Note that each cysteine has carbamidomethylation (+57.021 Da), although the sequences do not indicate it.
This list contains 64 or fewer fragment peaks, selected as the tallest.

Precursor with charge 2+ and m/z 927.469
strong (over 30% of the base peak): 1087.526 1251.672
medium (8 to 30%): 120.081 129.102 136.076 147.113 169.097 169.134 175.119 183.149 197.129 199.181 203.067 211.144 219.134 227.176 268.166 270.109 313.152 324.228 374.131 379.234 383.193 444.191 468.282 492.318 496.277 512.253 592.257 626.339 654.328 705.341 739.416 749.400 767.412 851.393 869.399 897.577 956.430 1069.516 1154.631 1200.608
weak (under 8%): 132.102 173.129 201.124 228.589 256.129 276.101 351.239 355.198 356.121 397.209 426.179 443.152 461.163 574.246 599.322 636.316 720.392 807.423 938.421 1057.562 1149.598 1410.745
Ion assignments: 132.102 is y1 +I, 219.134 is y2 +S, 592.257 is y7, 705.341 is y8 +L, 1087.526 is y12, 1200.608 is y13 +L, 1410.745 is y15 +PL, 276.101 is b3 +MGS, 444.191 is b5 +PA, 654.328 is b7 +PL, 767.412 is b8 +L, 1149.598 is b12, 201.124 is y2-H2O, 574.246 is y7-H2O, 1069.516 is y12-H2O, 426.179 is b5-H2O, 636.316 is b7-H2O, 749.400 is b8-H2O, 739.416 is a8, 256.129 is internal SPA, 268.166 is internal LPG, 270.109 is internal PGD, 313.152 is internal GSPA, 324.228 is internal PLL, 379.234 is internal PAPL, 383.193 is internal LPGD, 492.318 is internal PAPLL, 496.277 is internal PGDLL
Proposed peptides: {"MGSPAPLLPGDLLGGGSDSI": "90%"}
Share of listed intensity explained: 50% | Cleavages seen: 8 of 19 | From protein: Trinucleotide repeat-containing gene 6B protein (TNRC6B, Q9UPQ9) | Position in protein: 1814-1833 | Stretches of unproven order: M1-S3, P4-A5, P6-L7, P9-L12, G14-D18

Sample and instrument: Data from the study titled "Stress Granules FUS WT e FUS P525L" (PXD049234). organism=Homo sapiens. The sample: material: stress granule immunoprecipitate; genotype: FUS P525L; treatment: anti-GFP pull-down (GFP-G3BP1); stress: sodium arsenite 0.5 mM. Cleavage enzyme: trypsin. MS/MS on Orbitrap Exploris 480, fragmentation by HCD.